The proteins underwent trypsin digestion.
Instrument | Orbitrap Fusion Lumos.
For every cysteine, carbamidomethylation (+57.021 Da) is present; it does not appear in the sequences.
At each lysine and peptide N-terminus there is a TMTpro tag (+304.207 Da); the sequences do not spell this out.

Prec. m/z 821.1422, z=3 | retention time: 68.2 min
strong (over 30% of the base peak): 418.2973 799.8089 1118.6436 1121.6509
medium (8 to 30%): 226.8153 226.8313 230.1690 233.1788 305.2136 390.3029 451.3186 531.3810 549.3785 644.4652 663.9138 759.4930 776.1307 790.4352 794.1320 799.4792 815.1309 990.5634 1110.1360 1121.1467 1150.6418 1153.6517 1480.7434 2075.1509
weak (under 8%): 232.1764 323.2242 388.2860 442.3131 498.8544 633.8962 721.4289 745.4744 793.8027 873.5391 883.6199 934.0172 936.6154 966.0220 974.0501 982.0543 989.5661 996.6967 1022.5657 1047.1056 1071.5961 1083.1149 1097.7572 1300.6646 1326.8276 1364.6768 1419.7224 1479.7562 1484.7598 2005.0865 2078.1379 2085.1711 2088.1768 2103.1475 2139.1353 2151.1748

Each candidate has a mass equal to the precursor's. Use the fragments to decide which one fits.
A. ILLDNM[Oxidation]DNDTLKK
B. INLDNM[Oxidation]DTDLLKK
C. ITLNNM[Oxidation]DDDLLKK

A
Matched b and y ions by option: 18 for A, 7 for B and 7 for C.

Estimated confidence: 99%
Fragment ions:
799.8089 → prec-CH4SO^3+
418.2973 → b1
531.3810 → b2
451.3186 → y1
759.4930 → b4
549.3785 → y4^2+
644.4652 → b3
663.9138 → y6^2+
305.2136 → intact tag
390.3029 → a1
990.5634 → y12-CH4SO^2+
815.1309 → prec-H2O^3+
873.5391 → b5
883.6199 → y2
1300.6646 → b9-CH4SO
498.8544 → y3^2+
1071.5961 → b7-CH4SO
1022.5657 → y12^2+
442.3131 → y2^2+
1097.7572 → y4
934.0172 → y11-CH4SO^2+
721.4289 → y7^2+
1326.8276 → y6
966.0220 → y11^2+
996.6967 → y3
1364.6768 → b9